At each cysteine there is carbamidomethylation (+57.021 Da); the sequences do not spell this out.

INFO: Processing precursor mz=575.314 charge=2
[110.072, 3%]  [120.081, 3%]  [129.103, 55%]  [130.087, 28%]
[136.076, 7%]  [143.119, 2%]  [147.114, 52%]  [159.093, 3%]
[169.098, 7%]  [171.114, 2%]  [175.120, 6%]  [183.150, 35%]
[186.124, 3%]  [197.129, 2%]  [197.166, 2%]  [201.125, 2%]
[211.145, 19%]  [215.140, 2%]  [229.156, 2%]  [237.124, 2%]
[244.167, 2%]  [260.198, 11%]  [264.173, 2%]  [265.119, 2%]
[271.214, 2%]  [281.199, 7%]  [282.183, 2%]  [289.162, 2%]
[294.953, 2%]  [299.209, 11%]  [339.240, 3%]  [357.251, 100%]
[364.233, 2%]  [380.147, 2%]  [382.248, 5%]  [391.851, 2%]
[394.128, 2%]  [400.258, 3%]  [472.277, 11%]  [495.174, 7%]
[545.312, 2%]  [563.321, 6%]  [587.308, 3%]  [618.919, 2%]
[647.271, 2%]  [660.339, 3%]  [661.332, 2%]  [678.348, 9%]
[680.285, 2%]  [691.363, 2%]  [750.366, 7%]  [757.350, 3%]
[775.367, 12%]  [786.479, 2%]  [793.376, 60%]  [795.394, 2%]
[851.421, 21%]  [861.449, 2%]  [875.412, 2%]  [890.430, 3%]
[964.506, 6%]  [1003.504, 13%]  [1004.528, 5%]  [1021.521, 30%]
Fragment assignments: 129.10 = y1-H2O+, 130.09 = y1-NH3+, 136.08 = Imm-Y, 143.12 = internal GI-CO, 147.11 = y1+, 169.10 = b2-NH3+, 171.11 = internal GI, 183.15 = internal PI-CO, 186.12 = b2+, 197.13 = internal IT-H2O, 211.15 = internal PI, 215.14 = internal IT, 237.12 = internal TY-CO, 260.20 = y2+, 265.12 = internal TY, 271.21 = a3+, 281.20 = b3-H2O+, 282.18 = b3-NH3+, 299.21 = b3+, 339.24 = y3-H2O+, 357.25 = y3+, 380.15 = internal TYD, 382.25 = b4-H2O+, 394.13 = internal YDD, 400.26 = b4+, 472.28 = y4+, 495.17 = internal TYDD, 545.31 = b5-H2O+, 563.32 = b5+, 587.31 = y5+, 660.34 = b6-H2O+, 678.35 = b6+, 750.37 = y6+, 775.37 = b7-H2O+, 793.38 = b7+, 851.42 = y7+, 890.43 = b8+, 964.51 = y8+, 1003.50 = b9+, 1021.52 = y9+
Proposed sequence: KGITYDDPIK (confidence 99%)
Mods: none; Chemical formula: C52H84N12O17; Monoisotopic mass: 1148.6077 Da; Protein: Probable ATP-dependent RNA helicase DDX41 (DDX41, Q9UJV9); Residues: 134-143; Taxon: Homo sapiens; Neutral mass: 1148.613 Da

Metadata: The specimen is from Homo sapiens. Note that fragmentation was by HCD.